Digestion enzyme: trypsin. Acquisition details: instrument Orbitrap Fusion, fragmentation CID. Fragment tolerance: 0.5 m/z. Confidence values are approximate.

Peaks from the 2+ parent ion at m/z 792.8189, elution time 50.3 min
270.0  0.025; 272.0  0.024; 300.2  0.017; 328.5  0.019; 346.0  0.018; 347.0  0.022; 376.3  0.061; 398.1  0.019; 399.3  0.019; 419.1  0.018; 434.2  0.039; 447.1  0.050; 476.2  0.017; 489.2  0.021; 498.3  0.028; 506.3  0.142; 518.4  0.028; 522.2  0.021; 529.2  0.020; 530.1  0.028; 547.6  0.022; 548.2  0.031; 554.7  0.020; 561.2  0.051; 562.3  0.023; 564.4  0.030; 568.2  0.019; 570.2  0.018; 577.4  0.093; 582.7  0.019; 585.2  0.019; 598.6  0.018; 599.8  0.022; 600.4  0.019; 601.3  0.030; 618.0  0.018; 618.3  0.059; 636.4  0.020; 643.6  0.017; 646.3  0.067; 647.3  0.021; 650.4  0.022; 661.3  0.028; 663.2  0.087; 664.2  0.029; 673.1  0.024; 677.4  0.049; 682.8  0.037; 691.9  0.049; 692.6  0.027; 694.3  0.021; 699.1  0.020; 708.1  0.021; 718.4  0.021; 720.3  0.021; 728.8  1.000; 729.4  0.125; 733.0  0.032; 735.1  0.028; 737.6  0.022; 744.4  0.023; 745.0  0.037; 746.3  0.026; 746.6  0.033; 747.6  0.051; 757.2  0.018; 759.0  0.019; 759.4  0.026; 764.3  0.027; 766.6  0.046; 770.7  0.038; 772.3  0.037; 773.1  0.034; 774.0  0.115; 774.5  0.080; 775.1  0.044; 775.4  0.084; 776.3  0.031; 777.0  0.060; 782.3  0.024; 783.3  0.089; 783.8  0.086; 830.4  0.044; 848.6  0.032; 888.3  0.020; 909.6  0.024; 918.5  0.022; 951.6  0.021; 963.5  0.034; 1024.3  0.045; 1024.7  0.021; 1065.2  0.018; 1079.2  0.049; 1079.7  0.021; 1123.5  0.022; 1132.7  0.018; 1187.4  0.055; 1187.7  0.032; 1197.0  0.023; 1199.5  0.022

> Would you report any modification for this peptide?
Yes, it bears carbamidomethylation on C10.

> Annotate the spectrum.
y4 (506.3), y5 (577.4), y9 (1024.3), y10 (1187.4), y13^2+ (728.8), b6 (561.2), b11 (1079.2), y4-NH3 (489.2), precursor-H2O^2+ (783.8), b6 iso1 (562.3)

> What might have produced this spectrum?
GAPGDYDDGC[+57.0215]APAYR
Estimated confidence: 99%

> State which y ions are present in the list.
y4, y5, y9, y10 and y13.

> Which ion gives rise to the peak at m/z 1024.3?
It is y9 at m/z 1024.3: the last 9 residues (DDGCAPAYR), charge 1+.

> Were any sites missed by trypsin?
No missed cleavages.

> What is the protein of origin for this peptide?
Protein kinase domain-containing protein (AB1Y20_013284, A0AB34IL67), residues 312 to 326.